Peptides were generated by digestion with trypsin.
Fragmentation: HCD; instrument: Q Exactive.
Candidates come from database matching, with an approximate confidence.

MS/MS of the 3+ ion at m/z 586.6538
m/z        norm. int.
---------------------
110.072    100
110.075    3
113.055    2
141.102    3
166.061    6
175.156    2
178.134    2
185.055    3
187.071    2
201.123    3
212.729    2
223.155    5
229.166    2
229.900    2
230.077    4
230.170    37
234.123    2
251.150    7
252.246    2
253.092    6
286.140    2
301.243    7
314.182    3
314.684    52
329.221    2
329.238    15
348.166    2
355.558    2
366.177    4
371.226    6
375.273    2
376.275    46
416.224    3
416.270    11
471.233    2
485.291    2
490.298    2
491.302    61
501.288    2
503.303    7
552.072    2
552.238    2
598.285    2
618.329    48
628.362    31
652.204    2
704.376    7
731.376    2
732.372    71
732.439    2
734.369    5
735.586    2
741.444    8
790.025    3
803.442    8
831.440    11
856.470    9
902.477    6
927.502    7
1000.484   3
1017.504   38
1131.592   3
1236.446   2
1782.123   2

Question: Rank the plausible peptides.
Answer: (+229.16)-VSSDNVADLHDK(+229.16)
Est. probability: 99%

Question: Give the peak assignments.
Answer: Imm-H 110.072; b5+ 732.372; y2+ 491.302; y3++ 314.684; b4+ 618.329; y1+ 376.275; b8+ 1017.504; cleaved tag 230.170; y3+ 628.362; b1+ 329.238; b6+ 831.440; b2+ 416.270; y5+ 856.470; y4+ 741.444; a6+ 803.442; a5+ 704.376; b3+ 503.303; a1+ 301.243; y6+ 927.502; int(LH) 251.150; int(HD) 253.092; b7+ 902.477; y4++ 371.226; int(LH-CO) 223.155; int(DN) 230.077; int(DLH) 366.177; b8-NH3+ 1000.484; b3-H2O+ 485.291; int(VAD) 286.140; int(AD) 187.071

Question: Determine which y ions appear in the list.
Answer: y1, y2, y3, y4, y5 and y6.

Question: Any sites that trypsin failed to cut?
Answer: Zero missed sites.